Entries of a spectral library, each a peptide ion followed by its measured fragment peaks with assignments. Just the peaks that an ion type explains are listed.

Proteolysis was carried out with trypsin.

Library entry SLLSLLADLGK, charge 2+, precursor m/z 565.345
929.567/319 y9
816.488/582 y8
729.452/250 y7
616.363/235 y6
503.289/173 y5
432.248/139 y4
317.219/168 y3
204.134/114 y2
201.121/677 b2
173.128/1000 a2
129.102/204 y1-18
Assignment confidence: confident, 99%

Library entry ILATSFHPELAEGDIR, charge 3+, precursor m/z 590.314
1655.842/172 y15
1542.756/396 y14
1524.752/74 y14-18
1471.717/124 y13
1370.677/48 y12
1136.570/111 y10
1118.562/56 y10-18
999.510/1000 y9
902.459/60 y8
660.335/54 y6
473.215/45 internal-TSFH
460.255/35 y4
288.203/469 y2
199.179/423 a2
175.119/64 y1
120.081/85 imm(F)
110.071/222 imm(H)
Assignment confidence: confident, 99%